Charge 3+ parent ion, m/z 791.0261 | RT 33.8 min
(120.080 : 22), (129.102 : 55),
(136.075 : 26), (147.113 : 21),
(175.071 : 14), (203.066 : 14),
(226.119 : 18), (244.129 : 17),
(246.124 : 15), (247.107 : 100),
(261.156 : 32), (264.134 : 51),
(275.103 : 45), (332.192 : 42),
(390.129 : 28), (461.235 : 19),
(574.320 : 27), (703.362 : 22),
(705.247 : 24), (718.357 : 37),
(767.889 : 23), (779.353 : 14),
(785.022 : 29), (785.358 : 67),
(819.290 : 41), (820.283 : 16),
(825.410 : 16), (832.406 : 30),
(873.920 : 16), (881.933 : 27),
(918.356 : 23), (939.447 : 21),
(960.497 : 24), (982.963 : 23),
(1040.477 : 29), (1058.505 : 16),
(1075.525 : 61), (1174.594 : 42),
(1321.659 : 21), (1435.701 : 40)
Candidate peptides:
* QYDSDNNVNFVDKEELEANK - 99%
Modified residues: none; Formula: C100H151N27O40; Precursor error: -2.0 ppm; Bonds covered: 17 of 19; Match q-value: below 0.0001; Precursor neutral mass: 2370.056 Da
Identified fragments:
120.08	immonium F
129.10	y1-18
136.08	immonium Y
147.11	y1
175.07	internal DS-28
203.07	internal DS
244.13	y2-17
261.16	y2
264.13	a2
275.10	b2-17
332.19	y3
390.13	b3-17
461.24	y4
574.32	y5
703.36	y6
705.25	b6-18
718.36	y12^2
767.89	y13^2
785.02	precursor-18^3
785.36	precursor-17^3
819.29	b7-18
832.41	y7
881.93	y15^2
918.36	b8-18
939.45	y16^2
960.50	y8
982.96	y17^2
1040.48	y18^2
1058.51	y9-17
1075.53	y9
1174.59	y10
1321.66	y11
1435.70	y12

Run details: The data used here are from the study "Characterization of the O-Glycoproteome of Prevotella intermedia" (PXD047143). Sample from Prevotella intermedia ATCC 25611 = DSM 20706. Enzyme used for proteolysis: trypsin. Measured on Orbitrap Fusion Lumos.